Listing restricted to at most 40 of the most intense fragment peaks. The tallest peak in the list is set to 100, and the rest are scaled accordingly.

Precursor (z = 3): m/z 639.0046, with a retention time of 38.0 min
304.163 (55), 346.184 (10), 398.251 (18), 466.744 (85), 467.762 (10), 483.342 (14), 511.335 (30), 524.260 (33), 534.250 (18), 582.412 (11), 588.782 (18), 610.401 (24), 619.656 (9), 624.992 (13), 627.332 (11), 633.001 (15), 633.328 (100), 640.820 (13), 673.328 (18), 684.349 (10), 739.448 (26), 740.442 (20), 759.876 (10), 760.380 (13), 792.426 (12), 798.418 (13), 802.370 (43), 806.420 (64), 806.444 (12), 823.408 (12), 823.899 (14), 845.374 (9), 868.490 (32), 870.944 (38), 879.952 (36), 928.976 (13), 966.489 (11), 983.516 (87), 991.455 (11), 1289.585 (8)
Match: RIQLVEEDLERTEER - high, 99%
Modifications: none; Formula: C79H135N25O30; Cleavages seen: 11 of 14; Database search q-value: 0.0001; Measured neutral mass: 1913.992 Da; Order taken from the database: L9-R11, T12-E13
Peak annotations: 304.163 -> y2; 398.251 -> b3; 466.744 -> y7(2+); 483.342 -> a4; 511.335 -> b4; 524.260 -> y8(2+); 534.250 -> y4; 582.412 -> a5; 588.782 -> y9(2+); 610.401 -> b5; 633.001 -> p-H2O(3+); 633.328 -> p-NH3(3+); 673.328 -> y5-NH3; 739.448 -> b6; 802.370 -> y6-NH3; 806.420 -> b13(2+); 823.408 -> y13(2+); 868.490 -> b7; 870.944 -> b14(2+); 879.952 -> y14(2+); 966.489 -> b8-NH3; 983.516 -> b8

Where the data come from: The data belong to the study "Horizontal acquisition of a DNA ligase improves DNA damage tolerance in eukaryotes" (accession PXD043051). Sample from Adineta vaga. Sample conditions: material: whole animal soluble protein extract. Peptides were produced with trypsin as the protease. MS/MS acquired on timsTOF Pro.